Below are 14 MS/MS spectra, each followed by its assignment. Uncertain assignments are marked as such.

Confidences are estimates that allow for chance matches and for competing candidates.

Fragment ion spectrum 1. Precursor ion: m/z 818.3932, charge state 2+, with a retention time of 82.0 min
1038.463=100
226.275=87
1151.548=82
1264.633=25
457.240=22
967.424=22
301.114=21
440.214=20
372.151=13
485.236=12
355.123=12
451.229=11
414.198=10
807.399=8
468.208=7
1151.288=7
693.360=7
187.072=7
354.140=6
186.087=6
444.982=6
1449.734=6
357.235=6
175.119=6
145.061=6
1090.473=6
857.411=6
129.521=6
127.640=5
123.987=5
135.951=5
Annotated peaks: 175.119 -> y1 | 186.087 -> int(GQ) | 187.072 -> b2 | 301.114 -> int(N(+0.98)GQ) | 354.140 -> b4-H2O | 355.123 -> b4-NH3 | 372.151 -> b4 | 414.198 -> int(N(+0.98)GQI) | 451.229 -> y3 | 457.240 -> a5 | 468.208 -> b5-NH3 | 485.236 -> b5 | 693.360 -> y5 | 807.399 -> y6 | 967.424 -> y7 | 1038.463 -> y8 | 1151.548 -> y9 | 1264.633 -> y10
Sequences that fit:
* AN(+0.98)GQIIAC(+57.02)NEIFER (0.95)

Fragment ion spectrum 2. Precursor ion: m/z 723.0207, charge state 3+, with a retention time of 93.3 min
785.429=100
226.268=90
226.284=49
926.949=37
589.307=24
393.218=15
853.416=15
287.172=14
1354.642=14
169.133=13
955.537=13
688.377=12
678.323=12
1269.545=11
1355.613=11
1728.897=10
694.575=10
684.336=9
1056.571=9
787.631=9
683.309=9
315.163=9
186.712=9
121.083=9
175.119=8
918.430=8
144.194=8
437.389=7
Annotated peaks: 175.119 -> y1 | 287.172 -> a4 | 315.163 -> b4 | 393.218 -> y6++ | 589.307 -> y4 | 688.377 -> y5 | 785.429 -> y6 | 853.416 -> y15++ | 918.430 -> y16-NH3++ | 926.949 -> y16++ | 955.537 -> y8 | 1269.545 -> b13
Sequences that fit:
* GTGVFGNQAQETGIPVEVWR with a sodium ion in place of a proton (+21.982 Da) (unlocalised) (0.40)

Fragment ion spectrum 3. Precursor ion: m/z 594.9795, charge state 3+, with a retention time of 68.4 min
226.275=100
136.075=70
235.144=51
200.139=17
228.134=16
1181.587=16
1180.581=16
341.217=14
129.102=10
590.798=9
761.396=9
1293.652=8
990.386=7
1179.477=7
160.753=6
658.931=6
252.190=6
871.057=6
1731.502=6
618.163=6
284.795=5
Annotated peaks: -
Sequences that fit: unassigned

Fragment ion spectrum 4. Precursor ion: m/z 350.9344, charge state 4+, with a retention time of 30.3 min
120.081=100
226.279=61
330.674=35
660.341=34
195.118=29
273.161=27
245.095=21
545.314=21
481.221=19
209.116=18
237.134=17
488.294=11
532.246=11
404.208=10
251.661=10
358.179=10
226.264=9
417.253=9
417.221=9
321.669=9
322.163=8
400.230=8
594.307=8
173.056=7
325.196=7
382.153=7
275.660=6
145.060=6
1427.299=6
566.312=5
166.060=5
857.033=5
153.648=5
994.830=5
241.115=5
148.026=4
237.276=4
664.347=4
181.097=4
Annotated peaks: 120.081 -> immonium F | 145.060 -> int(N(+0.98)G-CO) | 173.056 -> int(N(+0.98)G) | 237.134 -> b2 | 241.115 -> b4++ | 245.095 -> int(PM(+15.99)) | 273.161 -> y5++ | 322.163 -> y6-NH3++ | 330.674 -> y6++ | 358.179 -> int(PM(+15.99)L) | 382.153 -> int(HPM(+15.99)) | 400.230 -> y3-NH3 | 404.208 -> y7++ | 417.221 -> b4-CH4SO | 417.253 -> y3 | 481.221 -> b4 | 488.294 -> y4 | 545.314 -> y5 | 566.312 -> a5 | 594.307 -> b5 | 660.341 -> y6
Sequences that fit:
* VHPM(+15.99)LFN(+0.98)GANRK (0.90)

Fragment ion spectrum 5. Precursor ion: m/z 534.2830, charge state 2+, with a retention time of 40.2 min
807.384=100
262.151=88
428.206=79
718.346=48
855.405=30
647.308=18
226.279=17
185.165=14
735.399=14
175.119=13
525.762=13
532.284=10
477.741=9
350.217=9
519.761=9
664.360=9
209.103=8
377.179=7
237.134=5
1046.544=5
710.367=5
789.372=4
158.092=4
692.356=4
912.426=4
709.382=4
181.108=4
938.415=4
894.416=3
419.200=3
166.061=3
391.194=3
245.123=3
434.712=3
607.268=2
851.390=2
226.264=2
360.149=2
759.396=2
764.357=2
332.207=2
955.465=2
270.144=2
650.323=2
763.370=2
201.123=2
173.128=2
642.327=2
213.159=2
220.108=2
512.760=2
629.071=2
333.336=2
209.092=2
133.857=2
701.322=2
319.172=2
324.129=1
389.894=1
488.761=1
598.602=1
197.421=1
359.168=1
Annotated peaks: 158.092 -> y1-NH3 | 175.119 -> y1 | 181.108 -> int(HA-CO) | 185.165 -> a2 | 209.103 -> int(HA) | 213.159 -> b2 | 237.134 -> int(VH) | 245.123 -> y2-NH3 | 262.151 -> y2 | 319.172 -> y3 | 324.129 -> int(HAD) | 332.207 -> b3-H2O | 350.217 -> b3 | 419.200 -> y8-H2O++ | 428.206 -> y8++ | 477.741 -> y9++ | 532.284 -> y5 | 647.308 -> y6 | 650.323 -> b6 | 701.322 -> y7-NH3 | 718.346 -> y7 | 855.405 -> y8
Sequences that fit:
* IVHADNVGSR (0.99)

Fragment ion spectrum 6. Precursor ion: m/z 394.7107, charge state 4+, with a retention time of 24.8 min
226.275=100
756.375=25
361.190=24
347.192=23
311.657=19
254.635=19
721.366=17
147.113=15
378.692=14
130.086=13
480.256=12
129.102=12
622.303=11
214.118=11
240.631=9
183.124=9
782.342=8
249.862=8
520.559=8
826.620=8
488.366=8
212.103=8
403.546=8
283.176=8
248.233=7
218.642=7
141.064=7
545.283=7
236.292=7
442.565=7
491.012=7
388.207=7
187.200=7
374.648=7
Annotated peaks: 129.102 -> y1-H2O | 130.086 -> y1-NH3 | 147.113 -> y1 | 254.635 -> b4++ | 311.657 -> b5++ | 361.190 -> b6++ | 378.692 -> y6++ | 545.283 -> y4 | 622.303 -> b5 | 721.366 -> b6 | 756.375 -> y6
Sequences that fit:
* VRHN(+0.98)NVVPNNHFK (0.80)
* VRHNN(+0.98)VVPNNHFK (0.15)
The site of the modification is ambiguous.

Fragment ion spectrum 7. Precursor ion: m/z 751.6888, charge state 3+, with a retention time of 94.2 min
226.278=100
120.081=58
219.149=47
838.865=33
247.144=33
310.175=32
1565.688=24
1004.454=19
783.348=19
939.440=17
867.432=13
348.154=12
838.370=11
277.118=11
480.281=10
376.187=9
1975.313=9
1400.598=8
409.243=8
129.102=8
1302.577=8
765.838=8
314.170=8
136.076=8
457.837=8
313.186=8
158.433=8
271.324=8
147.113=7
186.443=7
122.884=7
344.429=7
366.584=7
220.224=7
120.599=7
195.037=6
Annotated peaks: 120.081 -> immonium F | 129.102 -> y1-H2O | 136.076 -> immonium Y | 147.113 -> y1 | 219.149 -> a2 | 247.144 -> b2 | 277.118 -> int(FE) | 310.175 -> y2 | 313.186 -> int(AIQ) | 314.170 -> int(EAI) | 348.154 -> int(FEA) | 376.187 -> b3 | 409.243 -> y3 | 480.281 -> y4 | 783.348 -> y14++ | 838.370 -> y15-H2O++ | 838.865 -> y15-NH3++ | 867.432 -> y8 | 939.440 -> y17++ | 1004.454 -> y9 | 1565.688 -> y14
Sequences that fit:
* VFEAIQPDFTTDAGC(+57.02)VAVYK + a sodium ion in place of a proton (+21.982 Da) (site open) (0.40)

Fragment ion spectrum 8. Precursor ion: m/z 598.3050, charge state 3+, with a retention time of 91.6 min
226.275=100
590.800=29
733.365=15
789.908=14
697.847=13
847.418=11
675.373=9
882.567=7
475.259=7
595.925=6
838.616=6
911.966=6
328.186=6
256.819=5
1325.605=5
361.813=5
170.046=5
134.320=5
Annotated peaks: 328.186 -> b3 | 475.259 -> y5 | 590.800 -> y12++ | 675.373 -> y7 | 697.847 -> y14++ | 733.365 -> y15++ | 789.908 -> y16++ | 847.418 -> y17++
Sequences that fit:
* VDIAVDPLDGTSLTAAGR and a sodium ion in place of a proton (+21.982 Da), position not fixed by the fragments (0.40)

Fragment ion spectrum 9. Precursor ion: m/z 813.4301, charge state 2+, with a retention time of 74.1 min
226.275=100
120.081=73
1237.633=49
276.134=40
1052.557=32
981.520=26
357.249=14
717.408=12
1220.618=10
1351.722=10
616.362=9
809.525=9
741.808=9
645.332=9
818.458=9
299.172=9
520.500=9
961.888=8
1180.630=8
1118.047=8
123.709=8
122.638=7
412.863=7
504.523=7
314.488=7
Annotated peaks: 120.081 -> immonium F | 276.134 -> b3 | 299.172 -> int(IGQ) | 357.249 -> y3 | 616.362 -> y6 | 645.332 -> b7 | 717.408 -> y7 | 818.458 -> y8 | 981.520 -> y9 | 1052.557 -> y10 | 1180.630 -> y11 | 1220.618 -> y12-NH3 | 1237.633 -> y12
Sequences that fit:
* AGFIGQAYTTGTTPLK (0.99)

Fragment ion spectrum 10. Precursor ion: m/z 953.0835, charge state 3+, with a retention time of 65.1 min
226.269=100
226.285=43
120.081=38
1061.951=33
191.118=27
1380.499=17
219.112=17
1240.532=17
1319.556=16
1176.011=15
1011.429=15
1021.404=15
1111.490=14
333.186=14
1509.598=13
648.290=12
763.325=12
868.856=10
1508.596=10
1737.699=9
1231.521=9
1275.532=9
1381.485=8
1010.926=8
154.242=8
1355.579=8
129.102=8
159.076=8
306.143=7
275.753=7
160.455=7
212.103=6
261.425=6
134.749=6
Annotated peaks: 120.081 -> immonium F | 159.076 -> int(AS) | 191.118 -> a2 | 219.112 -> b2 | 306.143 -> b3 | 333.186 -> y3 | 648.290 -> y6 | 763.325 -> y7 | 868.856 -> y15++ | 1011.429 -> y18++ | 1021.404 -> y9 | 1061.951 -> y19++ | 1111.490 -> y20++ | 1176.011 -> y21++ | 1231.521 -> y22-H2O++ | 1240.532 -> y22++ | 1319.556 -> y24++ | 1380.499 -> y12 | 1508.596 -> y13 | 1509.598 -> y13 13C
Sequences that fit:
* FASAEEVTGQ(+0.98)VEVKDEDEEDAEDTGR selected as M+1 (0.85)

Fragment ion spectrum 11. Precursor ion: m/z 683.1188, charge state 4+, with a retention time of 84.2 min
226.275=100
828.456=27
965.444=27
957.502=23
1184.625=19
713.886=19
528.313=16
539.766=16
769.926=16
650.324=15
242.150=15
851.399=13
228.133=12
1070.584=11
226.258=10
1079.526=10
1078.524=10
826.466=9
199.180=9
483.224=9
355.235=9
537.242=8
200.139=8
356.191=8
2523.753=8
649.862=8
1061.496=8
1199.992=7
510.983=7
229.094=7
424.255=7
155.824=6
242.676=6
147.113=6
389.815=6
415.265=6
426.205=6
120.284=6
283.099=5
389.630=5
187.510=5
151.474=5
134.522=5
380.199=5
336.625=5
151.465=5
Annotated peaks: 147.113 -> y1 | 200.139 -> int(NI-CO) | 228.133 -> int(NI) | 229.094 -> int(NN) | 242.150 -> int(IGA) | 355.235 -> int(LIGA) | 356.191 -> int(GAIN) | 426.205 -> b8++ | 483.224 -> b9++ | 528.313 -> y5 | 537.242 -> b5 | 539.766 -> b10++ | 650.324 -> b6 | 769.926 -> y15++ | 826.466 -> y16++ | 828.456 -> y8 | 851.399 -> b8 | 957.502 -> y9 | 965.444 -> b9 | 1061.496 -> b10-NH3 | 1070.584 -> y10 | 1078.524 -> b10 | 1079.526 -> b10 13C | 1184.625 -> y11
Sequences that fit:
* GHLDNISNNLLIGAINIEN(+0.98)GKPNAVK (0.85)

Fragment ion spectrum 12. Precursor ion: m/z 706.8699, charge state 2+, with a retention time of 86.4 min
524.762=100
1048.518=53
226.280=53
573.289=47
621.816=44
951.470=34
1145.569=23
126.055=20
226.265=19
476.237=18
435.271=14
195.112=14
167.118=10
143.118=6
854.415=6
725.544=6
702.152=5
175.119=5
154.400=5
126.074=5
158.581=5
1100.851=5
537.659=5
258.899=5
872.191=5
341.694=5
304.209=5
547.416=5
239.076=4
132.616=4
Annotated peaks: 143.118 -> a2 | 167.118 -> int(PP-CO) | 175.119 -> y1 | 195.112 -> int(PP) | 435.271 -> y3 | 476.237 -> y8++ | 524.762 -> y9++ | 573.289 -> y10++ | 621.816 -> y11++ | 854.415 -> y7 | 951.470 -> y8 | 1048.518 -> y9 | 1145.569 -> y10
Sequences that fit:
* AVPPPPGW(+3.99)GDFLR (0.85)

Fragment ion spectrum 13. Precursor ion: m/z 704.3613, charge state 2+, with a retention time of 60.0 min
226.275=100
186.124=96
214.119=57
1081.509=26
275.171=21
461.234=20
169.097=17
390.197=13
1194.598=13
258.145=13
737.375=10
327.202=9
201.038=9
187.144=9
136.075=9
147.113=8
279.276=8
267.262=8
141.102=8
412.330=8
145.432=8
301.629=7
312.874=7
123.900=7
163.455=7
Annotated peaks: 136.075 -> immonium Y | 147.113 -> y1 | 186.124 -> a2 | 214.119 -> b2 | 258.145 -> y2-NH3 | 275.171 -> y2 | 327.202 -> b3 | 390.197 -> y3 | 461.234 -> y4 | 737.375 -> y6 | 1081.509 -> y9 | 1194.598 -> y10
Sequences that fit:
* NVLSQEYIAN(+0.98)QK (0.98)

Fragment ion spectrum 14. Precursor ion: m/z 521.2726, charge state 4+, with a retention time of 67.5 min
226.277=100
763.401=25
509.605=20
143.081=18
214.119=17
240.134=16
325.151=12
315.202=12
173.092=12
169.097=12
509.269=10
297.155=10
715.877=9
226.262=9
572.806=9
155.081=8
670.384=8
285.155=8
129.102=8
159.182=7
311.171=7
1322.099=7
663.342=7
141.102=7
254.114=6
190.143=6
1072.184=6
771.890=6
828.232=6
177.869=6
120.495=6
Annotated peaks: 143.081 -> b2 | 214.119 -> b3 | 285.155 -> b4
Sequences that fit:
* AAAAATGDEHVQARSGLLSTR (0.35)
* AAAAAAGPSAAGAKRPAN(+0.98)GSAAGSK (0.25)

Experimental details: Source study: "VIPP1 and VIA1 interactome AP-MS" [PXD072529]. Organisms in this study: Synechocystis sp. PCC 6803 and Chlamydomonas reinhardtii. Experimental condition: extract: co-immunoprecipitation eluate, in-gel trypsin digest. The proteins had been digested by trypsin. The fragmentation method was HCD.